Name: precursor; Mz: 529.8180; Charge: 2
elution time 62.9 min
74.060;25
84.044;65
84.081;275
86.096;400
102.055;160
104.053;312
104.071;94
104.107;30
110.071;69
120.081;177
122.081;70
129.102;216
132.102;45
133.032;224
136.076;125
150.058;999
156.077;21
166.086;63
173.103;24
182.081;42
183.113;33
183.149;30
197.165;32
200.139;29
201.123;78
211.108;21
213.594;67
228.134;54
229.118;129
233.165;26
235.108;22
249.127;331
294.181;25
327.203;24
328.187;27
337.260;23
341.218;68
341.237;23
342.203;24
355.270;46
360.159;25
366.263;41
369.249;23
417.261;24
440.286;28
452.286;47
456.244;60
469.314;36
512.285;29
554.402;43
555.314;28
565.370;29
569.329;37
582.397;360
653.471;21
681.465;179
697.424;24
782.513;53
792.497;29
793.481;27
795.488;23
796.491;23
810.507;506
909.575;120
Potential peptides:
#1 KIINIVEVM (confidence 99%)
Mods: none; Mass error: +0.8 ppm; Intensity explained: 73%; Bond coverage: 6 of 8; Taxon: Homo sapiens
Fragment assignments: 84.044 E-18 immonium, 84.081 K-17 immonium, 86.096 L/I immonium, 102.055 E immonium, 104.053 M immonium, 150.058 y1, 200.139 internal-IN-28, 201.123 internal-VE-28, 211.108 internal-VE-18, 228.134 internal-IN, 229.118 internal-VE, 249.127 y2, 327.203 internal-NIV, 328.187 internal-VEV, 337.260 b3-18, 341.218 internal-IIN, 341.237 b6(2+), 342.203 internal-IVE, 355.270 b3, 360.159 y3-18, 440.286 internal-INIV, 452.286 b4-17, 456.244 internal-NIVE, 469.314 b4, 554.402 a5, 565.370 b5-17, 582.397 b5, 653.471 a6, 681.465 b6, 782.513 a7, 792.497 b7-18, 793.481 b7-17, 810.507 b7, 909.575 b8

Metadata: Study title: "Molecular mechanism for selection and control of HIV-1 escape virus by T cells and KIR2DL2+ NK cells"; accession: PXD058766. Organisms in this study: Homo sapiens and Human immunodeficiency virus 1. Sample details: strain: CD4.221-C*12:02; material: B lymphoblastoid cells; treatment: HIV-1 NL4-3 PolV472A infection; genotype: virus Pol V472A mutant; time: 3 days post infection; extract: HLA class I peptides (W6/32 immunoprecipitation); fraction: odd fraction pool. Take into account that no protease digestion was applied to these peptides. MS instrument: Q Exactive HF.